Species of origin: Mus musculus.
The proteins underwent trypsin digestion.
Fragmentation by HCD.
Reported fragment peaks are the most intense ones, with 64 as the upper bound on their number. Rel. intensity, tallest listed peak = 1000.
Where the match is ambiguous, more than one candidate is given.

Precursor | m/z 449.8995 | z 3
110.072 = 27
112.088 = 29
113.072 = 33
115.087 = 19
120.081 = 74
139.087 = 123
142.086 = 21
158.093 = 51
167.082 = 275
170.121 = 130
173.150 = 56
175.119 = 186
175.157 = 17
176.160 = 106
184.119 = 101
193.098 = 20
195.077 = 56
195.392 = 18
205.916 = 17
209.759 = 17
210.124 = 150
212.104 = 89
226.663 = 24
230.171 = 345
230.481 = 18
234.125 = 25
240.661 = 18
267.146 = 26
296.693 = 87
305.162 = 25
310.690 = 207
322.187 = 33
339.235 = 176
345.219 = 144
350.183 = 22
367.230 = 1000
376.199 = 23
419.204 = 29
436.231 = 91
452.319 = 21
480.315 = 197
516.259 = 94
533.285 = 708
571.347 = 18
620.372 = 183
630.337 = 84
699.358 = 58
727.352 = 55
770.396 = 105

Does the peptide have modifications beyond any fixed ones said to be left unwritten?
Yes, it is modified: a TMT 6/10/11-plex tag on the N-terminus and phosphorylation on S4.

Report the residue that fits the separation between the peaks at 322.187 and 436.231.
The distance between the peaks is 114.044, which fits the residue mass of asparagine (N), 114.043.

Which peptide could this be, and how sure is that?
[TMT6plex]-HIAS[Phospho]PPNFR (very high, 99%)

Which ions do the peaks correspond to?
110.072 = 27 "imm. H"
112.088 = 29 "imm. R-NH3"
113.072 = 33 "n/a"
115.087 = 19 "n/a"
120.081 = 74 "imm. F"
139.087 = 123 "n/a"
142.086 = 21 "n/a"
158.093 = 51 "y1-NH3"
167.082 = 275 "n/a"
170.121 = 130 "n/a"
173.150 = 56 "n/a"
175.119 = 186 "y1"
175.157 = 17 "n/a"
176.160 = 106 "n/a"
184.119 = 101 "b1(2+)"
193.098 = 20 "n/a"
195.077 = 56 "n/a"
195.392 = 18 "n/a"
205.916 = 17 "n/a"
209.759 = 17 "n/a"
210.124 = 150 "n/a"
212.104 = 89 "internal PN"
226.663 = 24 "n/a"
230.171 = 345 "tag ion"
230.481 = 18 "n/a"
234.125 = 25 "n/a"
240.661 = 18 "b2(2+)"
267.146 = 26 "y4(2+)"
296.693 = 87 "n/a"
305.162 = 25 "y2-NH3"
310.690 = 207 "b4-H3PO4(2+)"
322.187 = 33 "y2"
339.235 = 176 "a1"
345.219 = 144 "n/a"
350.183 = 22 "y6-H3PO4(2+)"
367.230 = 1000 "b1"
376.199 = 23 "n/a"
419.204 = 29 "y3-NH3"
436.231 = 91 "y3"
452.319 = 21 "a2"
480.315 = 197 "b2"
516.259 = 94 "y4-NH3"
533.285 = 708 "y4"
571.347 = 18 "n/a"
620.372 = 183 "b4-H3PO4"
630.337 = 84 "y5"
699.358 = 58 "y6-H3PO4"
727.352 = 55 "n/a"
770.396 = 105 "y7-H3PO4"

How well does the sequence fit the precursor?
The error is +5.0 ppm, given a calculated m/z of 449.8973.